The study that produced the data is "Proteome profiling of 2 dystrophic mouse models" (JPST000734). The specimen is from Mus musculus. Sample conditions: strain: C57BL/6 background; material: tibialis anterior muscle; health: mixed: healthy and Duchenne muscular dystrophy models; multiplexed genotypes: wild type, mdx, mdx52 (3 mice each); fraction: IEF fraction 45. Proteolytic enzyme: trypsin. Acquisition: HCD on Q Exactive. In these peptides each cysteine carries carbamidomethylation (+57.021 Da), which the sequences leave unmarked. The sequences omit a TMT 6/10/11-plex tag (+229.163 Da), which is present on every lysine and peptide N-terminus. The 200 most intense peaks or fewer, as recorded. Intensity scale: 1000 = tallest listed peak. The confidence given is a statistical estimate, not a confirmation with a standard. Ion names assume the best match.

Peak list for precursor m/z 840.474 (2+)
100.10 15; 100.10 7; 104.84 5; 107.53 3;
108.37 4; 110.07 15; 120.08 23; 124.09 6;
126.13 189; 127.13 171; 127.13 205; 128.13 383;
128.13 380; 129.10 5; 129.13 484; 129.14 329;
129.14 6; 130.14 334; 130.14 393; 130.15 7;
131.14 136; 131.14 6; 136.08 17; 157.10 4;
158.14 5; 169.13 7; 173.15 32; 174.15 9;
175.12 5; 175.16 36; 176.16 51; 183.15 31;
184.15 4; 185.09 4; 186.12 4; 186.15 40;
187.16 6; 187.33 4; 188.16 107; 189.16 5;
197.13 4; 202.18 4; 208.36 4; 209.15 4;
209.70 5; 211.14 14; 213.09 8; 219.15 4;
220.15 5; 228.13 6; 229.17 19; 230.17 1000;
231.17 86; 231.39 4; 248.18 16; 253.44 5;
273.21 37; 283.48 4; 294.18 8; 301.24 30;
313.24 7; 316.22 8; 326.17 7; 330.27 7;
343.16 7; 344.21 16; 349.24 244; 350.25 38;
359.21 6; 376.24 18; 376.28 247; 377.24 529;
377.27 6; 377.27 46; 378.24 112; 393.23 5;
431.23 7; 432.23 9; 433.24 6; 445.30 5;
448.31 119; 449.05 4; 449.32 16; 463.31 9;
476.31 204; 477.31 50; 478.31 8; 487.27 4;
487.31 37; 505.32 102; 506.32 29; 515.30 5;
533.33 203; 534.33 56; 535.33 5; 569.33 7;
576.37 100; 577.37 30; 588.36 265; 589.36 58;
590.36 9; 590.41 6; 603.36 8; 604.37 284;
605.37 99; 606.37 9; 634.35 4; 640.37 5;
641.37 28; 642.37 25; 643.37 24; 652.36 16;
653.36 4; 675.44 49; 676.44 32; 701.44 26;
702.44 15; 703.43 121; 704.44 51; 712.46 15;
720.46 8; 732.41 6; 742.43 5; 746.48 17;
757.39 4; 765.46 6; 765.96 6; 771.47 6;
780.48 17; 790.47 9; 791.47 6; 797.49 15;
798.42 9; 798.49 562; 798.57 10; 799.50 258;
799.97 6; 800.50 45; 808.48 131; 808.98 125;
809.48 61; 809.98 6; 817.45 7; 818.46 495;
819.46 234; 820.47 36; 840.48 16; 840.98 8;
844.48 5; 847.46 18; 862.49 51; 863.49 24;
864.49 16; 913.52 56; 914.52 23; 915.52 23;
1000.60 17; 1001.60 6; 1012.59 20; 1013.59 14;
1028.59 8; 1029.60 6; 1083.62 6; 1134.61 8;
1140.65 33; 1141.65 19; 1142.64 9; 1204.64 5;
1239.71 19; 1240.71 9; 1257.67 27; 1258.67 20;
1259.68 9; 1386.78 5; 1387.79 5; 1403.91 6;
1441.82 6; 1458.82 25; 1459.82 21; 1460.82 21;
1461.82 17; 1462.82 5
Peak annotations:
* 376.28 = y1+
* 505.32 = y2+
* 652.36 = y3+
* 862.49 = y5+
* 1204.64 = y9+
* 377.24 = b1+
* 476.31 = b2+
* 533.33 = b3+
* 604.37 = b4+
* 703.43 = b5+
* 818.46 = b6+
* 915.52 = b7+
* 1028.59 = b8+
* 487.31 = y2-H2O+
* 588.36 = y3-CH4SO+
* 634.35 = y3-H2O+
* 701.44 = y4-CH4SO+
* 798.49 = y5-CH4SO+
* 844.48 = y5-H2O+
* 913.52 = y6-CH4SO+
* 1012.59 = y7-CH4SO+
* 1083.62 = y8-CH4SO+
* 1140.65 = y9-CH4SO+
* 1239.71 = y10-CH4SO+
* 349.24 = a1+
* 448.31 = a2+
* 576.37 = a4+
* 675.44 = a5+
* 790.47 = a6+
* 1000.60 = a8+
* 808.48 = parent-CH4SO++
* 840.48 = parent++
* 129.10 = internal VG-CO
* 157.10 = internal VG
* 183.15 = internal PI-CO
* 185.09 = internal DP-CO
* 211.14 = internal PI
* 213.09 = internal DP
* 228.13 = internal VGA
* 326.17 = internal DPI
* 343.16 = internal GAVD
* 120.08 = F immonium
* 230.17 = whole tag
* 126.13 = reporter ion
* 127.13 = reporter ion
* 127.13 = reporter ion
* 128.13 = reporter ion
* 128.13 = reporter ion
* 129.13 = reporter ion
* 129.14 = reporter ion
* 129.14 = reporter ion
* 130.14 = reporter ion
* 130.14 = reporter ion
* 130.15 = reporter ion
* 131.14 = reporter ion
* 131.14 = reporter ion
* 184.15 = internal PI-CO iso1
* 231.17 = whole tag iso1
* 350.25 = a1+ iso1
* 378.24 = b1+ iso1
* 449.32 = a2+ iso1
* 477.31 = b2+ iso1
* 478.31 = b2+ iso2
* 506.32 = y2+ iso1
* 534.33 = b3+ iso1
* 535.33 = b3+ iso2
* 577.37 = a4+ iso1
* 589.36 = y3-CH4SO+ iso1
* 590.36 = y3-CH4SO+ iso2
* 605.37 = b4+ iso1
* 606.37 = b4+ iso2
* 653.36 = y3+ iso1
* 676.44 = a5+ iso1
* 702.44 = y4-CH4SO+ iso1
* 704.44 = b5+ iso1
* 791.47 = a6+ iso1
* 799.50 = y5-CH4SO+ iso1
* 800.50 = y5-CH4SO+ iso2
* 808.98 = parent-CH4SO++ iso1
* 809.48 = parent-CH4SO++ iso2
* 809.98 = parent-CH4SO++ iso3
* 819.46 = b6+ iso1
* 820.47 = b6+ iso2
* 840.98 = parent++ iso1
* 863.49 = y5+ iso1
* 864.49 = y5+ iso2
* 914.52 = y6-CH4SO+ iso1
* 1001.60 = a8+ iso1
* 1013.59 = y7-CH4SO+ iso1
* 1029.60 = b8+ iso1
* 1141.65 = y9-CH4SO+ iso1
* 1240.71 = y10-CH4SO+ iso1
Putative peptide: FVGAVDPIM(+15.99)EK - 99%
Modified residues: oxidation on M9; Share of listed intensity explained: 89%; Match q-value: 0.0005; Organism: Mus musculus